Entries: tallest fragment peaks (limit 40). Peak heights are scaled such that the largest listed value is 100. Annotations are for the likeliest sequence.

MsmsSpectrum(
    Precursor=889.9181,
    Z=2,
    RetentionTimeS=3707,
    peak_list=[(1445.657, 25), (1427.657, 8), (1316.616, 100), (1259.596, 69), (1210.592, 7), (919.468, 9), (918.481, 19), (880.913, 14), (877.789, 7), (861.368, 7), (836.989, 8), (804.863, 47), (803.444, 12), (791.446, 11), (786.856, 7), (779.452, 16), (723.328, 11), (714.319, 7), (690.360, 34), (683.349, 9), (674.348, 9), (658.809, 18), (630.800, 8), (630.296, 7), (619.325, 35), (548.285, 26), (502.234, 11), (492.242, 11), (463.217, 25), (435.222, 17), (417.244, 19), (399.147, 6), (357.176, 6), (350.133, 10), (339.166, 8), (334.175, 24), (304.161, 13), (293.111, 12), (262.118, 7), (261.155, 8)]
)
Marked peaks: y2 = 304.161 | y3 = 417.244 | y4 = 548.285 | y5 = 619.325 | y6 = 690.360 | y7 = 803.444 | y8 = 918.481 | y11 = 1259.596 | y11++ = 630.296 | y12 = 1316.616 | y12++ = 658.809 | y13 = 1445.657 | y13++ = 723.328 | y14++ = 804.863 | b3 = 334.175 | b4 = 463.217 | b8 = 861.368 | y13-H2O = 1427.657 | b5-H2O = 502.234 | a4 = 435.222 | precursor-H2O++ = 880.913 | int(YE) = 293.111 | int(YEG) = 350.133 | int(EGPD) = 399.147 | y11++ isotope = 630.800
Proposed peptide: GLYEGPDEDLAAMLER, confident
Modified residues: none
Formula: C76H119N19O28S
Mass error: +1.3 ppm
Protein's organism: Arabidopsis thaliana

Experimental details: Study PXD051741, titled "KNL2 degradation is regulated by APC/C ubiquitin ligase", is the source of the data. Taxon: Arabidopsis thaliana. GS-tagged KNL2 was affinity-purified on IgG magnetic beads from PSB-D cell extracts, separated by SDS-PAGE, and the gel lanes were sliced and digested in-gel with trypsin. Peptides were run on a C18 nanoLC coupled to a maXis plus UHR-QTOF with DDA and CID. Experimental condition: extract: IgG bead affinity purification, in-gel tryptic digest. Protease: trypsin. What were the spectra measured on? maXis.